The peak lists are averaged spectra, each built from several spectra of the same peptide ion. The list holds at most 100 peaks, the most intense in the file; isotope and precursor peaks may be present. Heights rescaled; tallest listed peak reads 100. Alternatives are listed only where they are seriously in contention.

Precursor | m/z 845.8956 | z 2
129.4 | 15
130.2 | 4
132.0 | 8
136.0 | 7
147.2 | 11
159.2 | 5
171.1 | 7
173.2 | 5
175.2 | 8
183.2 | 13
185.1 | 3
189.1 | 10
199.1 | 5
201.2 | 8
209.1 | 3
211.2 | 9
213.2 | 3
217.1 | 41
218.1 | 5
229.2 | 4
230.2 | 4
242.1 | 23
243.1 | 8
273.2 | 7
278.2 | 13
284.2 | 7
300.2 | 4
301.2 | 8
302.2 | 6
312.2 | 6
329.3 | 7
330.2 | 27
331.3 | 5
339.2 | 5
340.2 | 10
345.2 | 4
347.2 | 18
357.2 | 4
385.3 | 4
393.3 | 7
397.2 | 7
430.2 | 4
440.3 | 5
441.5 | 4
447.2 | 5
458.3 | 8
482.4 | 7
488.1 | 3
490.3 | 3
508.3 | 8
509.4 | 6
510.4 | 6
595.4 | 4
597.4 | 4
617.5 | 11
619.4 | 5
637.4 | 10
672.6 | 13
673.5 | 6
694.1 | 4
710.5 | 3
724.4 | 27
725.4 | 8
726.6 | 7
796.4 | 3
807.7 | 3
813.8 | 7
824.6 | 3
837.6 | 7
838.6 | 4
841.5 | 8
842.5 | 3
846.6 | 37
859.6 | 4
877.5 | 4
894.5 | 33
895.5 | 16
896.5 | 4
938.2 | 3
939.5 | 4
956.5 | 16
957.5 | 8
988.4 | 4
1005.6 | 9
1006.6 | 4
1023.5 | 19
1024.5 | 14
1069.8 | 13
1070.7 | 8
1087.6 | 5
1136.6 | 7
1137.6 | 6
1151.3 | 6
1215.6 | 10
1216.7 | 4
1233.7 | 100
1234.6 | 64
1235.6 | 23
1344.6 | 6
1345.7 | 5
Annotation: {"147.2": "y(1) +K", "278.2": "y(2) +M", "393.3": "y(3) +D", "508.3": "y(4) +D", "637.4": "y(5) +E", "724.4": "y(6) +S", "894.5": "y(8) +GL", "1023.5": "y(9) +E", "1136.6": "y(10) +L", "1233.7": "y(11) +P", "617.5": "y(11)^2+", "217.1": "b(2) +TD", "330.2": "b(3) +L", "458.3": "b(4) +Q", "490.3": "y(4)-H2O", "619.4": "y(5)-H2O", "877.5": "y(8)-NH3", "1005.6": "y(9)-H2O", "1215.6": "y(11)-H2O", "1344.6": "y(12)-NH3", "672.6": "y(12)-H2O^2+", "199.1": "b(2)-H2O", "312.2": "b(3)-H2O", "440.3": "b(4)-H2O", "189.1": "a(2)", "430.2": "a(4)", "725.4": "y(6) isotope", "895.5": "y(8) isotope", "1024.5": "y(9) isotope", "1137.6": "y(10) isotope", "1216.7": "y(11)-H2O isotope", "1234.6": "y(11) isotope", "1345.7": "y(12)-NH3 isotope"}
Sequence: TDLQPLEGLSEDDMK
P(correct): 99%
PTMs: none
Elemental formula: C70H115N17O29S
Calculated monoisotopic mass: 1689.7767 Da
Matched intensity: 52%
Order not shown by the fragments: T1-D2, G8-L9

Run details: The sample originates from Zea mays. The data were collected using HCD fragmentation. Fragment m/z values are accurate only to about 0.5.